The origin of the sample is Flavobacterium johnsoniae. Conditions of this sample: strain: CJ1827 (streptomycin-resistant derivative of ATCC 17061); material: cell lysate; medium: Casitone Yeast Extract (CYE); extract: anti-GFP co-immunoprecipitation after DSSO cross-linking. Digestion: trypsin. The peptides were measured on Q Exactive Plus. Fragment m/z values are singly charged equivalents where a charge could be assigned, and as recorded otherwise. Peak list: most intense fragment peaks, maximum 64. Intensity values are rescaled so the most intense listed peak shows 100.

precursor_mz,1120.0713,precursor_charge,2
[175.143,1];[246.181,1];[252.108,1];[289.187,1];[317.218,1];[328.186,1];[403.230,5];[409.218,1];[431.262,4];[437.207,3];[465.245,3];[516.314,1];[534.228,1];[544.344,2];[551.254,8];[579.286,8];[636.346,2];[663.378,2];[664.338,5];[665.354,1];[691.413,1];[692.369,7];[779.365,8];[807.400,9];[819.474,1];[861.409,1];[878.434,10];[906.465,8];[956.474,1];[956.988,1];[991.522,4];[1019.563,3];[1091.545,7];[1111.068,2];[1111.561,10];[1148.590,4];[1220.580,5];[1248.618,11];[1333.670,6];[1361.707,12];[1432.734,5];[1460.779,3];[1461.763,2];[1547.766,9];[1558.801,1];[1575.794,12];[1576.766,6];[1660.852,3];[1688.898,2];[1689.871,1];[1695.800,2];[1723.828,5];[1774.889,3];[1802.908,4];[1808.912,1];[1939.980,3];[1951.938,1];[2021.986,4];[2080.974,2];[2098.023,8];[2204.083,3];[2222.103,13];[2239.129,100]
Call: LGEHNIDVLE(me)GNE(me)QFINAAK
Confidence: fairly high
Molecular formula: C98H155N27O33
Calculated mass: 2238.1281 Da
Matched intensity: 63%
Bond coverage: 12 of 19
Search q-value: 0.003
Protein match: Trypsin (P00761)
Organism: Sus scrofa
Order not fixed by the main ion series: L1-E3, E10-Q14, A19-K20
Peak labels: 289.187 (y3) | 328.186 (int IDV) | 403.230 (y4) | 409.218 (a4) | 437.207 (b4) | 516.314 (y5) | 534.228 (b5-17) | 551.254 (b5) | 636.346 (a6) | 663.378 (y6) | 664.338 (b6) | 779.365 (b7) | 861.409 (b8-17) | 878.434 (b8) | 991.522 (b9) | 1111.068 (precursor-18(2+)) | 1111.561 (precursor-17(2+)) | 1248.618 (y11) | 1361.707 (y12) | 1460.779 (y13) | 1575.794 (y14) | 1576.766 (b14) | 1688.898 (y15) | 1723.828 (b15) | 1802.908 (y16) | 1939.980 (y17) | 2021.986 (b18) | 2239.129 (precursor)